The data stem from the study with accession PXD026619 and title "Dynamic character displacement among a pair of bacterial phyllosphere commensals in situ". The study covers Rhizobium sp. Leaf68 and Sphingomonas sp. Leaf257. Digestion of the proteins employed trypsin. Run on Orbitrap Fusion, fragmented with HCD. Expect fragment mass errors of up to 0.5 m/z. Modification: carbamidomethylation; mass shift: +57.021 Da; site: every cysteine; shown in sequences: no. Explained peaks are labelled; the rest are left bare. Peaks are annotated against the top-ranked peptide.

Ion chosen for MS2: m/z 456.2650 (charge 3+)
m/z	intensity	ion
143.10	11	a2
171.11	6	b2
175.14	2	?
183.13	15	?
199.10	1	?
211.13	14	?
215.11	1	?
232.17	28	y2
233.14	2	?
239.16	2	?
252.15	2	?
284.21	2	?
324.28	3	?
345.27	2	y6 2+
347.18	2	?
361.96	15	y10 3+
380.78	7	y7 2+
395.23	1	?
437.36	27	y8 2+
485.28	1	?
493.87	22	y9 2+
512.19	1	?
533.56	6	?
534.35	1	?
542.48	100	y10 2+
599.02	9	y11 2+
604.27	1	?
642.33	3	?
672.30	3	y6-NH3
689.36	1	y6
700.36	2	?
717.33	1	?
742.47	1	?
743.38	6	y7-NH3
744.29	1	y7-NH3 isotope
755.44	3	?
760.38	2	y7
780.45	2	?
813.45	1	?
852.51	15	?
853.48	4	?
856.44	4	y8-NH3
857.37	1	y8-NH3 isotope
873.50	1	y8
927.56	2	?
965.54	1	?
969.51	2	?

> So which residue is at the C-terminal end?
Arginine [R].

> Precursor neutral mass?
From (m/z − 1.00728) × 3 we get 1365.773 Da.

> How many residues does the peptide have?
13 residues.

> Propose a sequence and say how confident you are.
GLLPLIAGERDGR [99%]

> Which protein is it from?
Pyruvate dehydrogenase [ubiquinone] (poxB, A0ABU5LSY9, Sphingomonas sanguinis), residues 318 to 330.

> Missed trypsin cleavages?
Cleavage did not occur after R10; the total is 1.

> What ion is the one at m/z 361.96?
For m/z 361.96, the assignment is y10 3+: the last 10 residues (PLIAGERDGR), charge 3+.